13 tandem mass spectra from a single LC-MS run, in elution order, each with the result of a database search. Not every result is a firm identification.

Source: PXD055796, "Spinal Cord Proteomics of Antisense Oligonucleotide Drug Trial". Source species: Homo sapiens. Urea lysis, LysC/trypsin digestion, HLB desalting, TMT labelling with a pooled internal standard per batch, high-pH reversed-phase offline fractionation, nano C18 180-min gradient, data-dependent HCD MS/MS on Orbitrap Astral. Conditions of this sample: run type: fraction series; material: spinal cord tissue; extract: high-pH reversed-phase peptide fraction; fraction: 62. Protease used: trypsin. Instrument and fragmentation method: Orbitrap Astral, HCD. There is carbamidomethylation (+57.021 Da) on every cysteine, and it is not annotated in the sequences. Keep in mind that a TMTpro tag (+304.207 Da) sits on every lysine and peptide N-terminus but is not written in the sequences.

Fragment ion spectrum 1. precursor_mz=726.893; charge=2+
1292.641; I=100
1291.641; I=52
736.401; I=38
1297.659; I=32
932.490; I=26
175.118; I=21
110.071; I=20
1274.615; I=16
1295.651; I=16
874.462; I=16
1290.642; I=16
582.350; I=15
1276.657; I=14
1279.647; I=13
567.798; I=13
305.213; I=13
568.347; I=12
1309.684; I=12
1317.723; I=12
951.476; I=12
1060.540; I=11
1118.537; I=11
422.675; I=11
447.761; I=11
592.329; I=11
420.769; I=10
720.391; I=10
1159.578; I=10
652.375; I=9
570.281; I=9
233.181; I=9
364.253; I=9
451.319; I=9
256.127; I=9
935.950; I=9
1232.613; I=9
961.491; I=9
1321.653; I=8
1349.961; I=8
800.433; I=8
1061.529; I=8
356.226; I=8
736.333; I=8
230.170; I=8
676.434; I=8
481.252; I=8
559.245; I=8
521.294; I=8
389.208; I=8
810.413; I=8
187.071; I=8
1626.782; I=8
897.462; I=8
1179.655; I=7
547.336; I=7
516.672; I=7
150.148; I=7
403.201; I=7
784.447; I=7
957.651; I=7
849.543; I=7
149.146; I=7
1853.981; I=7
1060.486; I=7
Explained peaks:
| m/z | ion |
|---|---|
| 175.118 | y1 +R |
| 932.490 | y9 |
| 1061.529 | y10 +E |
| 521.294 | b2 +SE |
| 592.329 | b3 +A |
| 720.391 | b4 +Q |
| 874.462 | b6 +GP |
| 961.491 | b7 +S |
| 364.253 | a1 |
| 305.213 | intact tag |
Rank 1: SEAQGPSAFVR
Probability: 0.85
Other possibilities: anything else, probability 0.15
Mods: only the fixed ones | Matched intensity: 16% | Species: Homo sapiens | Precursor neutral mass: 1451.771 Da

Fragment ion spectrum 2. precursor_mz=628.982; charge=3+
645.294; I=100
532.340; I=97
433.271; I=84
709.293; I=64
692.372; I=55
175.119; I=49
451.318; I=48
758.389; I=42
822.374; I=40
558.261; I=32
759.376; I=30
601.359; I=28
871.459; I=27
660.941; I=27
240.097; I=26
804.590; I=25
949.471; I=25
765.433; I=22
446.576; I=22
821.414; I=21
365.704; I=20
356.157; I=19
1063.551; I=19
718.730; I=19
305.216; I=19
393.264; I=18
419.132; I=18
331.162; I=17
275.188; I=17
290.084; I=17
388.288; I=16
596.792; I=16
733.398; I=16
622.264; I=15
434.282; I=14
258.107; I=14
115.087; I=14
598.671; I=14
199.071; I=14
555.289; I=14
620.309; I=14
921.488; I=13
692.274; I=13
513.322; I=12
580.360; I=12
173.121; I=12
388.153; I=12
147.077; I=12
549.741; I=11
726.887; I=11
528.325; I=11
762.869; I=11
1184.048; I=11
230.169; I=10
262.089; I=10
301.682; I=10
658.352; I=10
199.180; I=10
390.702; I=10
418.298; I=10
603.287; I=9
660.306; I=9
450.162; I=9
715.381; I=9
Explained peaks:
| m/z | ion |
|---|---|
| 175.119 | y1 +R |
| 622.264 | y5 |
| 709.293 | y6 +S |
| 822.374 | y7 +I |
| 596.792 | y10++ +EQL |
| 433.271 | b1 +Q |
| 532.340 | b2 +V |
| 692.372 | b3 +C |
| 821.414 | b4 +E |
| 949.471 | b5 +Q |
| 558.261 | y5-CH4SO |
| 645.294 | y6-CH4SO |
| 692.274 | y6-NH3 |
| 871.459 | y8-CH4SO |
| 305.216 | intact tag |
Rank 1: QVCEQLISGQM(+15.99)N(+0.98)R at M+1
Probability: 0.85
Other possibilities: QVCEQLISGQ(+0.98)M(+15.99)NR at M+1, probability 0.05
Mods: oxidation on M11 and deamidation on N12 | Matched intensity: 45% | Species: Homo sapiens | Precursor neutral mass: 1883.924 Da (M+1 peak)

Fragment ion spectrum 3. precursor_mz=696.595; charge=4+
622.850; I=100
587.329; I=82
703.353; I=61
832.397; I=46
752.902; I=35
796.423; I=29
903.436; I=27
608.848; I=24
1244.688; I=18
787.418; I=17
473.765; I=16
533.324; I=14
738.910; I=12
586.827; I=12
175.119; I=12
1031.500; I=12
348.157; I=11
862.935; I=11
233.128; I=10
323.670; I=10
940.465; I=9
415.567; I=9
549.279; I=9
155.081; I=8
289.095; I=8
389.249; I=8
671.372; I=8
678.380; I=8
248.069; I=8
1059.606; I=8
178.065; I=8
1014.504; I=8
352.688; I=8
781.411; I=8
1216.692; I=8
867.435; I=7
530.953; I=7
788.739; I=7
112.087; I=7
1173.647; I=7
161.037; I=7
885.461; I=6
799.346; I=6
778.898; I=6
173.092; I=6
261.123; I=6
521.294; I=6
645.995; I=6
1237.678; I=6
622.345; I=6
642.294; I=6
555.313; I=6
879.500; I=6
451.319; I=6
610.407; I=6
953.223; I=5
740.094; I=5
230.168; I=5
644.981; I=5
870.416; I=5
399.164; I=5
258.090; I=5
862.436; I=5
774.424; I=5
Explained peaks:
| m/z | ion |
|---|---|
| 175.119 | y1 +R |
| 389.249 | y3 +LT |
| 549.279 | y4 +C |
| 323.670 | y5++ +P |
| 703.353 | y6 +G |
| 832.397 | y7 +E |
| 903.436 | y8 +A |
| 1031.500 | y9 +Q |
| 473.765 | b5++ |
| 1059.606 | b6 +L |
| 1173.647 | b7 +N |
| 587.329 | b7++ |
| 1244.688 | b8 +A |
| 622.850 | b8++ |
| 671.372 | b9++ +P |
| 752.902 | b10++ +Y |
| 796.423 | b11++ +S |
| 940.465 | b13++ +CQ |
| 521.294 | b6-H2O++ |
| 787.418 | b11-H2O++ |
| 867.435 | b12-H2O++ |
| 1216.692 | a8 |
| 155.081 | internal GP |
| 233.128 | internal PY-CO |
| 248.069 | internal SC |
| 258.090 | internal PC |
| 261.123 | internal PY |
| 289.095 | internal CQ |
| 348.157 | internal PYS |
| 112.087 | Imm-R-NH3 |
Rank 1: LRDEQLNAPYSCQAEGPCLTR at M+1
Probability: 0.98
Mods: only the fixed ones | Matched intensity: 70% | Species: Homo sapiens | Precursor neutral mass: 2782.351 Da (M+1 peak)

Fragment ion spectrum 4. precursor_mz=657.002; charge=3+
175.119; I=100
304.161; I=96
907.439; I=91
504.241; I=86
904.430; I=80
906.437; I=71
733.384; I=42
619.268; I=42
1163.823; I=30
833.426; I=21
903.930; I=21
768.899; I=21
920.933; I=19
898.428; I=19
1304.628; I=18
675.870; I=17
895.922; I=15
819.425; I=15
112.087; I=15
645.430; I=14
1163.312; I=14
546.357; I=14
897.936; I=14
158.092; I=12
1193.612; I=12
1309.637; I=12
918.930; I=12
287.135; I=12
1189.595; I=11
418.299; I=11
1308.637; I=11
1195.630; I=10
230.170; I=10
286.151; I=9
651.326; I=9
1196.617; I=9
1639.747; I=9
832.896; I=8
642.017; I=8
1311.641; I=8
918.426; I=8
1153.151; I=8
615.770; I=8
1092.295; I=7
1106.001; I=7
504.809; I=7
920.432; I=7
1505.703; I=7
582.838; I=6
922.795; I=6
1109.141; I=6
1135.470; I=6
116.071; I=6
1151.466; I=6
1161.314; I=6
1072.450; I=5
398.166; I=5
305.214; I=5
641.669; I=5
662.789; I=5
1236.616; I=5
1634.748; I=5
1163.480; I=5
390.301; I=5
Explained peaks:
| m/z | ion |
|---|---|
| 175.119 | y1 +R |
| 304.161 | y2 +E |
| 504.241 | y4 +AE |
| 619.268 | y5 +D |
| 662.789 | y11++ |
| 418.299 | b1 +I |
| 546.357 | b2 +Q |
| 645.430 | b3 +V |
| 158.092 | y1-NH3 |
| 286.151 | y2-H2O |
| 287.135 | y2-NH3 |
| 390.301 | a1 |
| 651.326 | prec-NH3+++ |
| 112.087 | Imm-R-NH3 |
| 305.214 | intact tag |
Rank 1: IQVLQQQADDAEER, carrying a sodium ion in place of a proton (+21.982 Da) at an undetermined site
Probability: 0.90
Precursor neutral mass: 1967.984 Da

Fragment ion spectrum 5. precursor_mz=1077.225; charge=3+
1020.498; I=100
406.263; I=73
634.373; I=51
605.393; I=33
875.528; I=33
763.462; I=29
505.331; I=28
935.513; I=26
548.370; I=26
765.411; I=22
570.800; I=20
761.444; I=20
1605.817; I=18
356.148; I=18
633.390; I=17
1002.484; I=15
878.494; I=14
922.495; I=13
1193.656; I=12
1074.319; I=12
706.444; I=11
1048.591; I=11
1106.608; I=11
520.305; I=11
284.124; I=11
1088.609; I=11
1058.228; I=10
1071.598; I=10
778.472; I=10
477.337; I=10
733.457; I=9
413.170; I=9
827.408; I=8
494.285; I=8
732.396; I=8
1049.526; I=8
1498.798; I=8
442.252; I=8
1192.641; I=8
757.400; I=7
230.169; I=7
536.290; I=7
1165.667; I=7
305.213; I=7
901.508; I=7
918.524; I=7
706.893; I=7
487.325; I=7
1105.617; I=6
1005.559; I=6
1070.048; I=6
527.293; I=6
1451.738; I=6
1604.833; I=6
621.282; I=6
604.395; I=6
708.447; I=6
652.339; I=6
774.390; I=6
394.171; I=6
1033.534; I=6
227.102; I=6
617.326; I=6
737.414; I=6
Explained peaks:
| m/z | ion |
|---|---|
| 548.370 | y2 +PK |
| 605.393 | y3 +G |
| 706.444 | y4 +T |
| 763.462 | y5 +G |
| 878.494 | y6 +D |
| 935.513 | y7 +G |
| 1048.591 | y8 +L |
| 1105.617 | y9 +G |
| 1192.641 | y10 +S |
| 774.390 | y13++ +PEE |
| 1604.833 | y14 +G |
| 520.305 | b3 +GGT |
| 633.390 | b4 +L |
| 918.524 | b6 +Q(+0.98)R |
| 1005.559 | b7 +S |
| 1106.608 | b8 +T |
| 1193.656 | b9 +S |
| 652.339 | y11-H2O++ |
| 901.508 | b6-NH3 |
| 494.285 | b7-H2O++ |
| 1088.609 | b8-H2O |
| 284.124 | internal GPE |
| 305.213 | intact tag |
Rank 1: GGTLQ(+0.98)RSTSFRQGPEESGLGDGTGPK at M+1
Probability: 0.90
Mods: deamidation on Q5 | Matched intensity: 32% | Species: Homo sapiens | Precursor neutral mass: 3228.653 Da (M+1 peak)

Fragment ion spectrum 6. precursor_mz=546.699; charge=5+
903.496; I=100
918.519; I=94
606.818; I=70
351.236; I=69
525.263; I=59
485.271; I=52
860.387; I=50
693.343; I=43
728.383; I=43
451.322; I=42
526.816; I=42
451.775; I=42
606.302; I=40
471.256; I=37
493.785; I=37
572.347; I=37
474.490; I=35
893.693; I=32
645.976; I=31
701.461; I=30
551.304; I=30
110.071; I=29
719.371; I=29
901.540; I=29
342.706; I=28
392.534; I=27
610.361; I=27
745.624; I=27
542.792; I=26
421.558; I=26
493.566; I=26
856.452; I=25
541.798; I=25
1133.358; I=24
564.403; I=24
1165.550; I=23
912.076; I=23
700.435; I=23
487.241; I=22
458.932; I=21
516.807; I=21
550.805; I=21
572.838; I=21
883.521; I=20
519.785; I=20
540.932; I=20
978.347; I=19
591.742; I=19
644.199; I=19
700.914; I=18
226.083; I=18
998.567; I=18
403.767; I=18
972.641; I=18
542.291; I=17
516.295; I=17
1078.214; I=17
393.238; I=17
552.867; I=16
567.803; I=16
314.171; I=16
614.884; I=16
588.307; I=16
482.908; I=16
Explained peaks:
| m/z | ion |
|---|---|
| 451.322 | y1 +K |
| 564.403 | y2 +L |
| 701.461 | y3 +H |
| 351.236 | y3++ |
| 901.540 | y5 +AE |
| 572.347 | y7++ +LE |
| 342.706 | b3++ +ELH |
| 485.271 | b6++ +VGE |
| 542.291 | b7++ +N |
| 883.521 | y5-H2O |
| 110.071 | Imm-H |
| 542.792 | b7++ 13C |
Rank 1: ELHVGENQIEMLEAEHLK at M+2
Probability: 0.80
Other possibilities: anything else, probability 0.20
Precursor neutral mass: 2728.459 Da (M+2 peak)

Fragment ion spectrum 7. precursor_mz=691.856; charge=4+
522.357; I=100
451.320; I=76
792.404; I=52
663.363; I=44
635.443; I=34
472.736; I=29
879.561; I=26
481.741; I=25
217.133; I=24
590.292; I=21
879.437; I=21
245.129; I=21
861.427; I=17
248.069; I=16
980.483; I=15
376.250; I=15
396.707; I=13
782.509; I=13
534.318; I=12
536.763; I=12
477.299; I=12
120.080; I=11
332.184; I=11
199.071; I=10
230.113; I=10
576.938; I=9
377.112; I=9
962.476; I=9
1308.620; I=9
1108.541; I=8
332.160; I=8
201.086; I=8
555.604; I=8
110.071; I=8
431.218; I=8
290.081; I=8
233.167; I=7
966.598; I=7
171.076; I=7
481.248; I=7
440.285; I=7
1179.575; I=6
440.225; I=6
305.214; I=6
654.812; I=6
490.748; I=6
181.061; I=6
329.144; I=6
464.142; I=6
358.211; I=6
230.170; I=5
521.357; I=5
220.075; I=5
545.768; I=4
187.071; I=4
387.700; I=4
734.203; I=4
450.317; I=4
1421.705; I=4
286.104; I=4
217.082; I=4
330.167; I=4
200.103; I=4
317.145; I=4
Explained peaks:
| m/z | ion |
|---|---|
| 451.320 | y1 +K |
| 522.357 | y2 +A |
| 635.443 | y3 +L |
| 782.509 | y4 +F |
| 879.561 | y5 +P |
| 440.285 | y5++ |
| 966.598 | y6 +S |
| 376.250 | b1 +A |
| 477.299 | b2 +T |
| 534.318 | b3 +G |
| 663.363 | b4 +E |
| 792.404 | b5 +E |
| 879.437 | b6 +S |
| 980.483 | b7 +T |
| 1108.541 | b8 +Q |
| 1179.575 | b9 +A |
| 1308.620 | b10 +E |
| 1421.705 | b11 +I |
| 861.427 | b6-H2O |
| 962.476 | b7-H2O |
| 187.071 | internal GE |
| 199.071 | internal ES-H2O |
| 200.103 | internal QA |
| 201.086 | internal AE |
| 217.082 | internal ES |
| 217.133 | internal PF-CO |
| 220.075 | internal SC-CO |
| 230.113 | internal TQ |
| 245.129 | internal PF |
| 248.069 | internal SC |
| 290.081 | internal CE |
| 317.145 | internal STQ |
| 329.144 | internal QAE |
| 330.167 | internal EIS |
| 332.160 | internal SPF |
| 358.211 | internal PFL |
| 377.112 | internal SCE |
| 464.142 | internal SCES |
| 120.080 | Imm-F |
| 305.214 | intact tag |
Rank 1: ATGEESTQAEISCESPFLAK at M+1
Probability: 0.99
Mods: only the fixed ones | Matched intensity: 75% | Species: Homo sapiens | Precursor neutral mass: 2763.395 Da (M+1 peak)

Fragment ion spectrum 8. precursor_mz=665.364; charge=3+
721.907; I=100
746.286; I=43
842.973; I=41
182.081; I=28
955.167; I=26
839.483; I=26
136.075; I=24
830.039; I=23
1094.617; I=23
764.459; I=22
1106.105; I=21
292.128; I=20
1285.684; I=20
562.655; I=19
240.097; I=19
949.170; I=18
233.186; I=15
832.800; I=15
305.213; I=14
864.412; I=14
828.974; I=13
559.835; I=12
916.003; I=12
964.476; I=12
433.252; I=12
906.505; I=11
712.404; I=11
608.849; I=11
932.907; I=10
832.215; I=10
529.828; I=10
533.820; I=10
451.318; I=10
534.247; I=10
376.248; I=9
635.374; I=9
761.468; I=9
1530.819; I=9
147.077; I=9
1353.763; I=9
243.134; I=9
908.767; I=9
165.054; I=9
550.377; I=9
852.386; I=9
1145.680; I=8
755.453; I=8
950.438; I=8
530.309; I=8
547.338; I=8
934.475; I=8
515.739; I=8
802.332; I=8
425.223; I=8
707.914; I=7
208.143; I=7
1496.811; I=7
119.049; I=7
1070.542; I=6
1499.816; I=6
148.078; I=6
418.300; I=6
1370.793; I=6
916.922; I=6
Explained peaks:
| m/z | ion |
|---|---|
| 182.081 | y1 +Y |
| 418.300 | b1 +L |
| 547.338 | b2 +E |
| 529.828 | b6++ |
| 721.907 | b10++ |
| 842.973 | b12++ +IE |
| 292.128 | y2-H2O |
| 534.247 | y4-H2O |
| 136.075 | Imm-Y |
| 305.213 | intact tag |
Rank 1: LELELRPTGEIEQY
Probability: 0.80
Other possibilities: anything else, probability 0.20
Precursor neutral mass: 1993.070 Da

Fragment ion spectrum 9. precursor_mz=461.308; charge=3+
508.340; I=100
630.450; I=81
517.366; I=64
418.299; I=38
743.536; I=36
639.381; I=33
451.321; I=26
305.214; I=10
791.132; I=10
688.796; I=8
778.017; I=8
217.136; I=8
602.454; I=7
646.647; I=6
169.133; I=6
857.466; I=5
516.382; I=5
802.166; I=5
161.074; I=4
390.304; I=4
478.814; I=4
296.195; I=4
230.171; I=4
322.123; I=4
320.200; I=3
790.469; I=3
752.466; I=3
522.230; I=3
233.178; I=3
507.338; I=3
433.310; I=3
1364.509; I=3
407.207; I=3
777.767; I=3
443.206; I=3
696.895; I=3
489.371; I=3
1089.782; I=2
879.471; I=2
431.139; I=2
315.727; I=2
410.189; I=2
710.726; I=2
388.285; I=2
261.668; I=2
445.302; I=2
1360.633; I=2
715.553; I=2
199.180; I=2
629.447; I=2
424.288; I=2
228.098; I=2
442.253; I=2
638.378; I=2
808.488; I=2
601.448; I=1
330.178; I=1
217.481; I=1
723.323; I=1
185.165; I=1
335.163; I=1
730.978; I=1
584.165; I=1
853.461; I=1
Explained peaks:
| m/z | ion |
|---|---|
| 451.321 | y1 +K |
| 508.340 | y2 +G |
| 639.381 | y3 +M |
| 752.466 | y4 +L |
| 418.299 | b1 +L |
| 517.366 | b2 +V |
| 630.450 | b3 +L |
| 743.536 | b4 +L |
| 433.310 | y1-H2O |
| 390.304 | a1 |
| 489.371 | a2 |
| 602.454 | a3 |
| 305.214 | intact tag |
Rank 1: LVLLMGK
Probability: 0.99
Mods: only the fixed ones | Matched intensity: 72% | Species: Homo sapiens | Precursor neutral mass: 1380.902 Da

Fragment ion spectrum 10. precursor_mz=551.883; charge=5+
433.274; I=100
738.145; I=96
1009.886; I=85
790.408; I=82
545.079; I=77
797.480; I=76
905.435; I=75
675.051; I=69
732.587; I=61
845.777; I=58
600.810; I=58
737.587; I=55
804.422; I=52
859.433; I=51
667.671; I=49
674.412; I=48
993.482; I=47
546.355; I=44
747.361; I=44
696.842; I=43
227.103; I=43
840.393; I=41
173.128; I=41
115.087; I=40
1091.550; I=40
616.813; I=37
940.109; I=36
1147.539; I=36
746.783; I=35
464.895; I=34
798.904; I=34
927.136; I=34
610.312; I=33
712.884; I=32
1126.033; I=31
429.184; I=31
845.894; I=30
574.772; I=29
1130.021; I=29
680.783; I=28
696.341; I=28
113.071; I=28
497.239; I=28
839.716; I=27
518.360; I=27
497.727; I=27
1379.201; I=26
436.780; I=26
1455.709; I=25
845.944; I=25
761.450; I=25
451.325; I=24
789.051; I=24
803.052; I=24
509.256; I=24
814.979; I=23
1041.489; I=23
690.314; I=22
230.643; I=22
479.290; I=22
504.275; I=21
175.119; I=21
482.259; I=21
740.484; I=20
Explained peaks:
| m/z | ion |
|---|---|
| 175.119 | y1 +R |
| 504.275 | y4 +SLE |
| 696.341 | y12++ |
| 433.274 | b1 +Q |
| 546.355 | b2 +L |
| 674.412 | b3 +Q |
| 761.450 | b4 +S |
| 518.360 | a2 |
| 696.842 | y12++ 13C |
Rank 1: QLQSLTCDLESLRGTN(+0.98)ESLER at M+1
Probability: 0.40
Other possibilities: QLQSLTCDLESLRGTNESLER at M+2, probability 0.30; anything else, probability 0.30
Precursor neutral mass: 2754.379 Da (M+1 peak)

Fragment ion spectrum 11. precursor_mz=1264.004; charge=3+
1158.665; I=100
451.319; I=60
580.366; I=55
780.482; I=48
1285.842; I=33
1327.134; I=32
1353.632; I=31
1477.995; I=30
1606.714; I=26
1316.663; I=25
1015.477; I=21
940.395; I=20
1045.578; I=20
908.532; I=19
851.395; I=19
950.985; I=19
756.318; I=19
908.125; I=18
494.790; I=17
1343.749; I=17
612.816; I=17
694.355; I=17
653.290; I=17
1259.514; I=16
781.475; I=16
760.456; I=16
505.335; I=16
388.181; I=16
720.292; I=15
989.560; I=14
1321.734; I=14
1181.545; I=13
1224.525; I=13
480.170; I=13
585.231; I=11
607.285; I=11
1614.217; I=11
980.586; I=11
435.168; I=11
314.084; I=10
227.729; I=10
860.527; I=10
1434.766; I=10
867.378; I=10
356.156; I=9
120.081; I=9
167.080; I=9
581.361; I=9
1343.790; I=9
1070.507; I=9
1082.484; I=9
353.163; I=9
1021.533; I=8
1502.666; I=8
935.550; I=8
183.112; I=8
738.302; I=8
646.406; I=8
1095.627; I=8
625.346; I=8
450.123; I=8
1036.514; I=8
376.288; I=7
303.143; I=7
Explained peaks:
| m/z | ion |
|---|---|
| 451.319 | y1 +K |
| 580.366 | y2 +E |
| 780.482 | y4 +SL |
| 908.532 | y5 +Q |
| 1321.734 | y9 |
| 646.406 | b3 +VLE |
| 760.456 | b4 +N |
| 1045.578 | b7 +VEG |
| 1158.665 | b8 +L |
| 376.288 | a1 |
Rank 1: VLENVEGLPSPGSQAAEDLQQDINAQSLEK at M+2
Probability: 0.90
Mods: only the fixed ones | Matched intensity: 31% | Species: Homo sapiens | Precursor neutral mass: 3788.990 Da (M+2 peak)

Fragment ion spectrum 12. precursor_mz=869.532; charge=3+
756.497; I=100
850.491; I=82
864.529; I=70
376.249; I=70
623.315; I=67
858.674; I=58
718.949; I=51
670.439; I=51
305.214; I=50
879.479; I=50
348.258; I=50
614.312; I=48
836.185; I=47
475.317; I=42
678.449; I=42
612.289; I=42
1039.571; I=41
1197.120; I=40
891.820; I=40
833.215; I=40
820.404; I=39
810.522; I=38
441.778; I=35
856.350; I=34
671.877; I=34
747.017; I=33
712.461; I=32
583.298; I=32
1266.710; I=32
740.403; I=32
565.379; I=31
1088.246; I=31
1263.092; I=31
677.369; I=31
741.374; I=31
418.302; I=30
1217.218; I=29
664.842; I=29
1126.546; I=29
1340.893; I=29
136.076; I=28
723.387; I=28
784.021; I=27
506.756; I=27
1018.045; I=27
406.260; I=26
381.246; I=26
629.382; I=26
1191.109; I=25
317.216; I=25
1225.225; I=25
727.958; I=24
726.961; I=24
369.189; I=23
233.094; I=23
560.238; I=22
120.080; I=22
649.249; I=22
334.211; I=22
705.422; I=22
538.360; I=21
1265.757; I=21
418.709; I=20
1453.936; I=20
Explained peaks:
| m/z | ion |
|---|---|
| 810.522 | y7 |
| 670.439 | y9++ +PK |
| 1453.936 | y10 +N |
| 418.302 | b1 +L |
| 678.449 | b3 +FL |
| 1039.571 | b6 +TME |
| 1266.710 | b8 +IN |
| 718.949 | y10-NH3++ |
| 120.080 | Imm-F |
| 305.214 | intact tag |
Rank 1: LFLTMEINPKVPVNLLR at M+1
Probability: 0.55
Other possibilities: anything else, probability 0.45
Precursor neutral mass: 2605.574 Da (M+1 peak)

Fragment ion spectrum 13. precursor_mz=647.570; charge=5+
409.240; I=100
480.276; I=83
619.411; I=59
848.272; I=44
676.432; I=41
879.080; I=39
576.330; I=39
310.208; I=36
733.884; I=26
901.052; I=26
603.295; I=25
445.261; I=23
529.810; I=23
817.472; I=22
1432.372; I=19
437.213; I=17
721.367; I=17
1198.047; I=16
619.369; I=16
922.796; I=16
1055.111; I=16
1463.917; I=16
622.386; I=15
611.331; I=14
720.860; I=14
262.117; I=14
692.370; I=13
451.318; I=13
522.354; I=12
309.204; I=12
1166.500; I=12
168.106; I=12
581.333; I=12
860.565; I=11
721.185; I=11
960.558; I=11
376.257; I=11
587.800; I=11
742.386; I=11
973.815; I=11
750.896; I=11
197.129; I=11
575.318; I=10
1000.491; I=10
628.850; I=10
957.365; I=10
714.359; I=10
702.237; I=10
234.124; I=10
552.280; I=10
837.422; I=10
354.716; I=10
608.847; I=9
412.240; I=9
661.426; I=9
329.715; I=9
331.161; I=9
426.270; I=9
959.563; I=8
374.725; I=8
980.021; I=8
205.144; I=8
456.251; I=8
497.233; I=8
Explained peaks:
| m/z | ion |
|---|---|
| 451.318 | y1 +K |
| 522.354 | y2 +A |
| 619.411 | y3 +P |
| 310.208 | y3++ |
| 676.432 | y4 +G |
| 860.565 | y6 +AI |
| 622.386 | y11++ |
| 376.257 | b1 +A |
| 576.330 | b3 +AE |
| 817.472 | b6 +AVA |
| 959.563 | b8 +AA |
| 331.161 | internal TGAT |
| 960.558 | b8 13C |
Rank 1: AAEAVAAAVGTGATTAAVMAAAGIAAIGPAK at M+1
Probability: 0.90
Mods: only the fixed ones | Matched intensity: 25% | Species: Homo sapiens | Precursor neutral mass: 3232.814 Da (M+1 peak)